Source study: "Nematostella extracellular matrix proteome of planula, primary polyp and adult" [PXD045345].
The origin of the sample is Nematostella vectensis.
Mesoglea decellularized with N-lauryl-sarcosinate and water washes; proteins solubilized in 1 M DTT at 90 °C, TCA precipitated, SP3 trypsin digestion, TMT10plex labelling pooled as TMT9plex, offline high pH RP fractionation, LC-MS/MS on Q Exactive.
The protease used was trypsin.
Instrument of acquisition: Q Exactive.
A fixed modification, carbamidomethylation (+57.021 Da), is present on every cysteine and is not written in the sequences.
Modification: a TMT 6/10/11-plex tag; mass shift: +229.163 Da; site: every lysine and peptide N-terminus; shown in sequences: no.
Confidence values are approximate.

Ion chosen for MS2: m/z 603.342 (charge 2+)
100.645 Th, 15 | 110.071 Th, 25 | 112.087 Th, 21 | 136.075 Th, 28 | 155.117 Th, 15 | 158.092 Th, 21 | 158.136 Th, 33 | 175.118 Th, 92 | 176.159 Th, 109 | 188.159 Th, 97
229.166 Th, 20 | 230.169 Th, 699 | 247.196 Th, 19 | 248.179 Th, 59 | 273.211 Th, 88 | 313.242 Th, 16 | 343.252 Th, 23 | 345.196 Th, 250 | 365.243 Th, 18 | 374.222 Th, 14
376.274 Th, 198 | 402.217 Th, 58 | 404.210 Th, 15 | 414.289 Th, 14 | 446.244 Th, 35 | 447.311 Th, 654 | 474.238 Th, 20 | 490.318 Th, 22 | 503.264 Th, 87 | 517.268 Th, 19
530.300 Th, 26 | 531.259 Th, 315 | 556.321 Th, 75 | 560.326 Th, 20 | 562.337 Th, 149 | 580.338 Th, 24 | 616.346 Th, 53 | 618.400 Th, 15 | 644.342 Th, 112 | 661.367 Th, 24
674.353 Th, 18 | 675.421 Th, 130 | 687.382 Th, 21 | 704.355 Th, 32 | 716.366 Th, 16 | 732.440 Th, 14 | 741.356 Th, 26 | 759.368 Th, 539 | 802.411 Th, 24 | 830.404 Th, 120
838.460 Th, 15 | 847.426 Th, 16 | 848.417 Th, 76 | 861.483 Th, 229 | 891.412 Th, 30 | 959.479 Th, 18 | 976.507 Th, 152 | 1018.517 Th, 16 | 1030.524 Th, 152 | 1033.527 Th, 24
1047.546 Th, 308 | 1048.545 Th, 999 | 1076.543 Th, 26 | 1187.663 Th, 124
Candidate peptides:
1. DGEIDAK | 99%
PTMs: only the fixed ones
Matched intensity: 54%
Cleavages seen: 6 of 6
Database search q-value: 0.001
From protein: Uncharacterized protein (NEMVEDRAFT_v1g243450, A7S7W7)
Residues: 524-530
Precursor neutral mass: 1204.669 Da
Annotated peaks: 376.274 y1+ +K, 447.311 y2+ +A, 562.337 y3+ +D, 675.421 y4+ +I, 861.483 y6+ +GE, 345.196 b1+ +D, 402.217 b2+ +G, 531.259 b3+ +E, 644.342 b4+ +I, 759.368 b5+ +D, 830.404 b6+ +A, 741.356 b5-H2O+, 374.222 a2+, 503.264 a3+, 616.346 a4+, 802.411 a6+, 230.169 whole tag